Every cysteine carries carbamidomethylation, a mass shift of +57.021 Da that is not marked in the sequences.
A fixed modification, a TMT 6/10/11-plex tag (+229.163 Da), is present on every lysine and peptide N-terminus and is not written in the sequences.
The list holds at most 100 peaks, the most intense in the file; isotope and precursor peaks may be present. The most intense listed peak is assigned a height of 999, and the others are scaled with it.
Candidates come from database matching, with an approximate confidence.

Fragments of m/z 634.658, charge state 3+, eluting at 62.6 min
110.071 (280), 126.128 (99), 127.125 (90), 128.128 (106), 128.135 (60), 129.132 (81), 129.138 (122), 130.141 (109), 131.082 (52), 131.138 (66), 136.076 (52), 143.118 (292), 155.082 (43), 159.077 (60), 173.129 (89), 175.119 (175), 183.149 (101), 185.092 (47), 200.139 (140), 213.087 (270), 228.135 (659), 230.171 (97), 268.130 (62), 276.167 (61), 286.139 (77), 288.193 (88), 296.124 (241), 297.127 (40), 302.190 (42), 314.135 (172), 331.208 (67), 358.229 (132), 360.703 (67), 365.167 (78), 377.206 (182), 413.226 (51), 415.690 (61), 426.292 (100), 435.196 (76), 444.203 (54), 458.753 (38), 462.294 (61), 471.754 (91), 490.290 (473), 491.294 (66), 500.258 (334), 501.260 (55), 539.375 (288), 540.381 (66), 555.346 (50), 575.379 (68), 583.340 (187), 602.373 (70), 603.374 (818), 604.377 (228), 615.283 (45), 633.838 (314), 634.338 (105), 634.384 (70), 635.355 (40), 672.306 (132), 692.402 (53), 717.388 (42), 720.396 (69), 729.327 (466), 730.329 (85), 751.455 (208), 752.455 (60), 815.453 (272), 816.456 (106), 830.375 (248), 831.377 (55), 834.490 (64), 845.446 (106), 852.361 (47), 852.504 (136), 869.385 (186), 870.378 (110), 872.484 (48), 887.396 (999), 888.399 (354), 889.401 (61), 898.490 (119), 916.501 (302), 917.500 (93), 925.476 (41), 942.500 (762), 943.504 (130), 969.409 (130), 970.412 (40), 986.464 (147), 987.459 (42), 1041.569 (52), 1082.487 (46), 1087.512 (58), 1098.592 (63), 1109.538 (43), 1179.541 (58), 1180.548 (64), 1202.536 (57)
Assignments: 175.119 y1+ +R; 276.167 y2+ +T; 413.226 y3+ +H; 500.258 y4+ +S; 615.283 y5+ +D; 672.306 y6+ +G; 729.327 y7+ +G; 365.167 y7++; 830.375 y8+ +T; 415.690 y8++; 887.396 y9+ +G; 444.203 y9++; 986.464 y10+ +V; 1087.512 y11+ +T; 1202.536 y12+ +D; 377.206 b1+ +M(+15.99); 490.290 b2+ +L; 603.374 b3+ +L; 815.453 b5+ +PD; 916.501 b6+ +T; 869.385 y9-H2O+; 435.196 y9-H2O++; 426.292 b2-CH4SO+; 539.375 b3-CH4SO+; 751.455 b5-CH4SO+; 852.504 b6-CH4SO+; 898.490 b6-H2O+; 462.294 a2+; 575.379 a3+; 131.082 int. GT-CO; 159.077 int. GT; 185.092 int. PD-CO; 213.087 int. PD; 296.124 int. PDT-H2O; 314.135 int. PDT; 110.071 immonium H; 230.171 tag ion; 126.128 reporter ion; 127.125 reporter ion; 128.128 reporter ion; 128.135 reporter ion; 129.132 reporter ion; 129.138 reporter ion; 130.141 reporter ion; 131.138 reporter ion; 297.127 int. PDT-H2O M+1; 491.294 b2+ M+1; 501.260 y4+ M+1; 540.381 b3-CH4SO+ M+1; 604.377 b3+ M+1; 730.329 y7+ M+1; 752.455 b5-CH4SO+ M+1; 816.456 b5+ M+1; 831.377 y8+ M+1; 870.378 y9-H2O+ M+1; 888.399 y9+ M+1; 889.401 y9+ M+2; 917.500 b6+ M+1; 987.459 y10+ M+1
Putative IDs:
- M(+15.99)LLPDTVGTGGDSHTR (0.99)
Bond coverage: 15 of 15; Protein: Aconitate hydratase B (Synpcc7942_0903, Q31PT6); Residues: 476-491; Species: Synechococcus elongatus; Observed mass: 1900.952 Da

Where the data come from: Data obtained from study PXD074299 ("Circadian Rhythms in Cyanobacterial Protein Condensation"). The sample analysed here came from Synechococcus elongatus PCC 7942 = FACHB-805. Sample conditions: strain: PCC 7942; time: dawn; extract: soluble supernatant fraction. The protease used was trypsin. Instrument used: Orbitrap Fusion Lumos. Fragmentation used: HCD.